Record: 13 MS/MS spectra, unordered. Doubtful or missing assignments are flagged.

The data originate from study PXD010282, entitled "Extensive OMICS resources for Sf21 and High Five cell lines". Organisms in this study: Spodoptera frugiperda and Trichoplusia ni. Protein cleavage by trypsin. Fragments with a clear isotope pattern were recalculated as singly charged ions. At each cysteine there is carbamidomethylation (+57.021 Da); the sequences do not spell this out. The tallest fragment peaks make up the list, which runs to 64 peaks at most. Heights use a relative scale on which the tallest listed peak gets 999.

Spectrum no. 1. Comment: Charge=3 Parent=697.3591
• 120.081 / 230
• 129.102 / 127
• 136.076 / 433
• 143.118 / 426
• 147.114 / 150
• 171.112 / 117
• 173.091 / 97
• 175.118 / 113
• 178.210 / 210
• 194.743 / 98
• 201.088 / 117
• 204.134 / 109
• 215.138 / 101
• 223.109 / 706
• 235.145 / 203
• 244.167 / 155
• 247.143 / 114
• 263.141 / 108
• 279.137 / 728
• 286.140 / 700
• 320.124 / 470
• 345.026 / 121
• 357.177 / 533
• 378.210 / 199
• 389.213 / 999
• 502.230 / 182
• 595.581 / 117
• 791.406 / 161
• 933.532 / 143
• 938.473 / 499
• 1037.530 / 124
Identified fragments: nothing assigned
Rank 1: no peptide assigned

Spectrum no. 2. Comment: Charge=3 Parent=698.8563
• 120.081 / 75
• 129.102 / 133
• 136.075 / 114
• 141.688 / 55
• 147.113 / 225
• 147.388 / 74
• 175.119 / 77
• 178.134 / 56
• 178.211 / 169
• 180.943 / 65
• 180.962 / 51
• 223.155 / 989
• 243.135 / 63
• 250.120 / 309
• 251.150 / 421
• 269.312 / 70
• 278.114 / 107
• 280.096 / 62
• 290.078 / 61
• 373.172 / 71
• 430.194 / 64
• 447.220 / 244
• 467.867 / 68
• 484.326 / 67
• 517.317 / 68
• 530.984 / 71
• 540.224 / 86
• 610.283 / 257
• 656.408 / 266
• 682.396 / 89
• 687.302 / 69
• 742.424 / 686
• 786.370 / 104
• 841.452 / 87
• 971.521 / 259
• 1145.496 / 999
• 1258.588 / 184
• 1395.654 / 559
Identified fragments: nothing assigned
Rank 1: not identified

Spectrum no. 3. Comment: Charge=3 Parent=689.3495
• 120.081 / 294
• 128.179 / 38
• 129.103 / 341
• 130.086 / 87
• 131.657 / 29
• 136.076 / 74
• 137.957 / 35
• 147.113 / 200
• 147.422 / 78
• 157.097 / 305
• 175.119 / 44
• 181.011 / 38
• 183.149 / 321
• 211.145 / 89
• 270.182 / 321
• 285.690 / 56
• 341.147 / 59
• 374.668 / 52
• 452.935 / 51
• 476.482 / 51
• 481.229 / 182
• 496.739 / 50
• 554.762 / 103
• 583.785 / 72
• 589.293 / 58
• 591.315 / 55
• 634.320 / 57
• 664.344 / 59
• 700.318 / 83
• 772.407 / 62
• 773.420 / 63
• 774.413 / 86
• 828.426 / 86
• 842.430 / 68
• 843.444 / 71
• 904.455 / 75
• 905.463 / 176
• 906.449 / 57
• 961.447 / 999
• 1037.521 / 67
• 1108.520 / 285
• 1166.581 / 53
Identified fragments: nothing assigned
Rank 1: unassigned

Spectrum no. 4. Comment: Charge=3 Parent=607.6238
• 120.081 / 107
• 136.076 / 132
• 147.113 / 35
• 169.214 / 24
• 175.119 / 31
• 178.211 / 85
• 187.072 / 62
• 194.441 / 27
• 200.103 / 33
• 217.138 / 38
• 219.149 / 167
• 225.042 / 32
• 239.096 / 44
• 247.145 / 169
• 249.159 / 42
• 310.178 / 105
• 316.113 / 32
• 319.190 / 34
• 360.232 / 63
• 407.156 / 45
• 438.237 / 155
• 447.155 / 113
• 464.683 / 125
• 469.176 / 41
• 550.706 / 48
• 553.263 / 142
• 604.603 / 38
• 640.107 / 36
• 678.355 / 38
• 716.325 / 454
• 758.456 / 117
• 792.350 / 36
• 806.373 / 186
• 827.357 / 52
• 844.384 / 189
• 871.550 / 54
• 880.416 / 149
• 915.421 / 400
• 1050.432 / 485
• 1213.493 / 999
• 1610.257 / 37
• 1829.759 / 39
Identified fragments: nothing assigned
Rank 1: unknown

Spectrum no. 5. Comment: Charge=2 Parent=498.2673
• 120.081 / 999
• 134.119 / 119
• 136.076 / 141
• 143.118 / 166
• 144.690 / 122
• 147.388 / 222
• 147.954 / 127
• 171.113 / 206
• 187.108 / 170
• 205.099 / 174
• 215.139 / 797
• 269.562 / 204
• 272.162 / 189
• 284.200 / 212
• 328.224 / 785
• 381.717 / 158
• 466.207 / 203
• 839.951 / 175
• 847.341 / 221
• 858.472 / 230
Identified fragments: nothing assigned
Rank 1: unknown

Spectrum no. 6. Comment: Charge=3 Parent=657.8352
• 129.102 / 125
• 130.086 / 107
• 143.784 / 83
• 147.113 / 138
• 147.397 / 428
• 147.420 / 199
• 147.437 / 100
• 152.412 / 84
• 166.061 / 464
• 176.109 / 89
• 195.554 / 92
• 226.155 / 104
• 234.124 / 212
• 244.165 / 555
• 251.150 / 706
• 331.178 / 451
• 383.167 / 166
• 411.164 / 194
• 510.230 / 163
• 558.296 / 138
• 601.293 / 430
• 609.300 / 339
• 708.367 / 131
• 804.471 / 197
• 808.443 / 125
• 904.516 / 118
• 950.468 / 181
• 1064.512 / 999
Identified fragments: nothing assigned
Rank 1: not identified

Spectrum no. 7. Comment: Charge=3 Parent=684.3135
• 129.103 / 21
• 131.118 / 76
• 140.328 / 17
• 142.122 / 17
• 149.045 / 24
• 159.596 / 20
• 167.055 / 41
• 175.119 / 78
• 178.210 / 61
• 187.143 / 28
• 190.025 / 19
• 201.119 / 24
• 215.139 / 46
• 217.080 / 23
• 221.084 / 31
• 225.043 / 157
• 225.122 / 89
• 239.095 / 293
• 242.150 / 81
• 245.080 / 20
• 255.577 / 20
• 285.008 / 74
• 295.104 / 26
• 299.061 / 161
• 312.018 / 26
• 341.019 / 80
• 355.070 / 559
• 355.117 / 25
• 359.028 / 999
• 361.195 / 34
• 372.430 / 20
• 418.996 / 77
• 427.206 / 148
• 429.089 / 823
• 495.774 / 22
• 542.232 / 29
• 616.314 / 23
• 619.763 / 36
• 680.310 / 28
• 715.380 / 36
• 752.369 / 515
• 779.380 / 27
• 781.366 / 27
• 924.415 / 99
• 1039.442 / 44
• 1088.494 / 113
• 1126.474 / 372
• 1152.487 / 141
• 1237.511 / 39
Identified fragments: nothing assigned
Rank 1: unknown

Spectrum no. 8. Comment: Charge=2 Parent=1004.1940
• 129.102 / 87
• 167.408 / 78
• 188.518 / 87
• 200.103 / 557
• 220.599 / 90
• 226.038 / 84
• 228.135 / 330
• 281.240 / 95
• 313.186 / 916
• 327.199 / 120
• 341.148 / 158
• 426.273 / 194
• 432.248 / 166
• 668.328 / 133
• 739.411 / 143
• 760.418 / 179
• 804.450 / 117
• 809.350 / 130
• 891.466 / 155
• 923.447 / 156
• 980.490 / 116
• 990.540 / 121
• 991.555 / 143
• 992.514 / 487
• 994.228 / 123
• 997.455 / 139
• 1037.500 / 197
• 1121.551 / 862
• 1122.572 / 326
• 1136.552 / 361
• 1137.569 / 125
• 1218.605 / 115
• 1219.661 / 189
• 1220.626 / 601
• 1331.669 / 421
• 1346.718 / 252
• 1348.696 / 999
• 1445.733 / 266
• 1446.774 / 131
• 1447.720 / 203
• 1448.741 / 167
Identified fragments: nothing assigned
Rank 1: unidentified

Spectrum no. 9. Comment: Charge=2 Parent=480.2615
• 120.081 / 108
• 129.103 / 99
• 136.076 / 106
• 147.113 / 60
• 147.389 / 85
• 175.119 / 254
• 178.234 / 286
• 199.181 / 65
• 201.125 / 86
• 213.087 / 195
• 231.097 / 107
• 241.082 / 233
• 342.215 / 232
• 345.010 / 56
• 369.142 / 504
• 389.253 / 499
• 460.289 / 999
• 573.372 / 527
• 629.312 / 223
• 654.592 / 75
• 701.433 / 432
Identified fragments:
| m/z | ion |
|---|---|
| 175.119 | y1 +R |
| 389.253 | y3 +TI |
| 460.289 | y4 +A |
| 573.372 | y5 +L |
| 701.433 | y6 +Q |
| 342.215 | y6-H2O 2+ |
| 241.082 | b2-H2O |
| 369.142 | b3-H2O |
| 231.097 | a2 |
Rank 1: EEQLATIR
Conf.: 95%
PTMs: none
Precursor mass error: +0.1 ppm
Bond coverage: 5 of 7

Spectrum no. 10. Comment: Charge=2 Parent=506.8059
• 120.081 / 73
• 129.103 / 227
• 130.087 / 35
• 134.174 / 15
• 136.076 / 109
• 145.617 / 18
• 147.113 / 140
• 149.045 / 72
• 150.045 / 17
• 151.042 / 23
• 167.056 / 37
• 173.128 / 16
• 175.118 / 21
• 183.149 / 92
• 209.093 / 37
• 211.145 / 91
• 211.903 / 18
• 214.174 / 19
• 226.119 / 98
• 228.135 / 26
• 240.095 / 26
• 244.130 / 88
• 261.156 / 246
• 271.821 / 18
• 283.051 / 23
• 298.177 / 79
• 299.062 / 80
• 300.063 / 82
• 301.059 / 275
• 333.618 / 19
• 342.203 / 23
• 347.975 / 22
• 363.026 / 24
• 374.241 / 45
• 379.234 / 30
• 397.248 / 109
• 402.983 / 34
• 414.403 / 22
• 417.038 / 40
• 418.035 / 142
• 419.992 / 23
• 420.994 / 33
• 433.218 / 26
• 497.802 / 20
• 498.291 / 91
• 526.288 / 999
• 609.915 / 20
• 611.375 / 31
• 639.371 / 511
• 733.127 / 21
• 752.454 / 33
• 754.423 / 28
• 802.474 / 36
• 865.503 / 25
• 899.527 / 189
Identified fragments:
| m/z | ion |
|---|---|
| 147.113 | y1 +K |
| 261.156 | y2 +N |
| 374.241 | y3 +I |
| 397.248 | b3 +[+42.0106]-QLI |
| 639.371 | b5 +IE |
| 752.454 | b6 +I |
| 129.103 | y1-H2O |
| 130.087 | y1-NH3 |
| 244.130 | y2-NH3 |
| 379.234 | b3-H2O |
| 611.375 | a5 |
| 497.802 | parent-H2O 2+ |
| 498.291 | parent-NH3 2+ |
Rank 1: [+42.0106]-QLIIEINK
Conf.: 45%

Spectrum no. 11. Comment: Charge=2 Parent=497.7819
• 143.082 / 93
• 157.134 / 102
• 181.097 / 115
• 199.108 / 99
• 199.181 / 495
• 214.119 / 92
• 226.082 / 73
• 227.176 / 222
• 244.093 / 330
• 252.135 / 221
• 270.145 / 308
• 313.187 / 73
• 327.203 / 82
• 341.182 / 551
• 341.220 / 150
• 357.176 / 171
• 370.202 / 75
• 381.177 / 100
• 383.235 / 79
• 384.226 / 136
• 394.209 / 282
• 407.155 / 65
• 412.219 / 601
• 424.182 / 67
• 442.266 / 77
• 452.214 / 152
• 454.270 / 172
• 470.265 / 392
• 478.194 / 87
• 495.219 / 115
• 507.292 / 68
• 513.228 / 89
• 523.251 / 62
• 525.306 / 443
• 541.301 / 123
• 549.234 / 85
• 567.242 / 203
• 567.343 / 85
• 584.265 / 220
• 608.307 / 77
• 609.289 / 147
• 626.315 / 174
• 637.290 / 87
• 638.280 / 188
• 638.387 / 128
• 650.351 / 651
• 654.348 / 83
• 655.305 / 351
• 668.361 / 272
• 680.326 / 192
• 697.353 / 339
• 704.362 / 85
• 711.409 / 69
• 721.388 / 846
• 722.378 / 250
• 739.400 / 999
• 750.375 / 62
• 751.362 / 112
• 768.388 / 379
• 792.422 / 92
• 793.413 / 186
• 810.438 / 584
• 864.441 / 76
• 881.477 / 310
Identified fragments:
| m/z | ion |
|---|---|
| 739.400 | y6 |
| 370.202 | y6 2+ |
| 810.438 | y7 +A |
| 881.477 | y8 +A |
| 384.226 | b4 |
| 721.388 | y6-H2O |
| 722.378 | y6-NH3 |
| 792.422 | y7-H2O |
| 793.413 | y7-NH3 |
| 864.441 | y8-NH3 |
| 157.134 | a2 |
Rank 1: LAAQYSTLK
Conf.: 75%

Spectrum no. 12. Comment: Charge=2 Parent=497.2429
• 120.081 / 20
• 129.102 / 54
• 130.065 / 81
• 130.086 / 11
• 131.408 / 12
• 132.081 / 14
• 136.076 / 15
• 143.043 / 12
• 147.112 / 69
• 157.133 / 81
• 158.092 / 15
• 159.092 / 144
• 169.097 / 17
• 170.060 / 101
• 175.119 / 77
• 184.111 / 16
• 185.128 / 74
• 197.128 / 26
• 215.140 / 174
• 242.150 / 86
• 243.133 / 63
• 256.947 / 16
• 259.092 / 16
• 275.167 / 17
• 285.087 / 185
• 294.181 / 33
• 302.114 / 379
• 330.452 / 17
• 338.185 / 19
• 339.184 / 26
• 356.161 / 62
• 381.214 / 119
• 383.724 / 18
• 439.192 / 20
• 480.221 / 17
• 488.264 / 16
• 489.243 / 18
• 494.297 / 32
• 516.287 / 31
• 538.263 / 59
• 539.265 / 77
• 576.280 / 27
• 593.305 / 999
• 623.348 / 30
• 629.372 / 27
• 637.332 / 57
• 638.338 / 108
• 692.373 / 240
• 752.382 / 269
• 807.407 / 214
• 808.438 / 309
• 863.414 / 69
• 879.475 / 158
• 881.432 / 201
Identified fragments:
| m/z | ion |
|---|---|
| 175.119 | y1 +R |
| 338.185 | y2 +Y |
| 593.305 | y5 +PAS |
| 692.373 | y6 +V |
| 807.407 | y7 +D |
| 302.114 | b2 +WD |
| 158.092 | y1-NH3 |
| 576.280 | y5-NH3 |
| 480.221 | b4-H2O |
| 169.097 | int. PA |
| 197.128 | int. VP |
| 136.076 | Imm-Y |
| 159.092 | Imm-W |
Rank 1: WDVPASYR
Conf.: 90%
PTMs: none
Precursor mass error: -0.3 ppm
Bond coverage: 5 of 7
Taxon: Trichoplusia ni

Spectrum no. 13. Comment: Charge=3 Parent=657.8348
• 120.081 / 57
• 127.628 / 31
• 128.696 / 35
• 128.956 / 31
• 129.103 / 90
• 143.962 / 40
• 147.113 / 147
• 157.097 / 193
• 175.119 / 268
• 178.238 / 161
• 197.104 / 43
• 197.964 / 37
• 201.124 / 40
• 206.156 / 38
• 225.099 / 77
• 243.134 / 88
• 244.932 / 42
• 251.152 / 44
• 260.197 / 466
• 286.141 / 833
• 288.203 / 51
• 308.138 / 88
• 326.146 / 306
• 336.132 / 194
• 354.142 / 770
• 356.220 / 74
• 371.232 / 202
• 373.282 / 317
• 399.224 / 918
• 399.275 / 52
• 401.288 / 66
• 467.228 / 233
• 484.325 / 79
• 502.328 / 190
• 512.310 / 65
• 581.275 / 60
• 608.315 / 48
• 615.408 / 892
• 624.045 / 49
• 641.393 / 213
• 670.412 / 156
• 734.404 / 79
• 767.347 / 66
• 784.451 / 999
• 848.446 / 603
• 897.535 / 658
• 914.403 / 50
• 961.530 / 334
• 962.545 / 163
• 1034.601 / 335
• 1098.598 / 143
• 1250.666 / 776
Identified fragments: nothing assigned
Rank 1: unknown